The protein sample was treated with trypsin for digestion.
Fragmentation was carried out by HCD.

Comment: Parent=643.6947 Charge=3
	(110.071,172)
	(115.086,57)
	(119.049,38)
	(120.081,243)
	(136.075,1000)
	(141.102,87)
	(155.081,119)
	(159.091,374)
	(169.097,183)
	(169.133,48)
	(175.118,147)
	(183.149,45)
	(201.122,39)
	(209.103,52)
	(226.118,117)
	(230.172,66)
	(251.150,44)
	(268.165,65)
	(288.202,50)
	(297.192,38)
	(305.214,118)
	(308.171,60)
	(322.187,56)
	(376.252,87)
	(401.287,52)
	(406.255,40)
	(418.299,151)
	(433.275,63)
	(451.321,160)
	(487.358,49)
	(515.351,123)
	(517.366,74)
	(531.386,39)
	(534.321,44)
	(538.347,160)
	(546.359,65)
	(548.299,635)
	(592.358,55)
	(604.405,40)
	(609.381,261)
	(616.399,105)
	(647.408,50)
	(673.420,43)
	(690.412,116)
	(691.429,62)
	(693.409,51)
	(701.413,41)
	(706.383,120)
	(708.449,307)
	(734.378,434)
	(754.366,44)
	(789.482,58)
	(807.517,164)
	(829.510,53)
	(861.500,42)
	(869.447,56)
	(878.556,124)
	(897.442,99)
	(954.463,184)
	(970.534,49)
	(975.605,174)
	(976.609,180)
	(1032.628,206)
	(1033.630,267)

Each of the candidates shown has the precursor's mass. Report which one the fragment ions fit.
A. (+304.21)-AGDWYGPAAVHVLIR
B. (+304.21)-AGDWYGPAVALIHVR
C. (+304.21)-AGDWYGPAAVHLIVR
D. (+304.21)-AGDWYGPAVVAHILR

The answer is D. Matched fragment ions of the b and y series: 13 for A, 12 for B, 11 for C and 16 for D.

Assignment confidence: 0.99
Peak identities: 136.075 immonium Y; 548.299 b3; 734.378 b4; 159.091 immonium W; 708.449 y6; 1033.630 y10 M+1; 609.381 y5; 1032.628 y10; 954.463 b6; 169.097 int(PA); 976.609 y9 M+1; 975.605 y9; 110.071 immonium H; 807.517 y7; 538.347 y4; 175.118 y1; 878.556 y8; 706.383 a4; 155.081 int(GP); 305.214 intact tag; 226.118 int(GPA); 897.442 b5; 376.252 b1; 141.102 int(PA-CO); 268.165 int(PAV); 433.275 b2; 691.429 y6-NH3; 308.171 int(VAH); 869.447 a5; 322.187 int(AHI); 592.358 y5-NH3; 209.103 int(AH); 401.287 y3; 288.202 y2; 251.150 int(HI)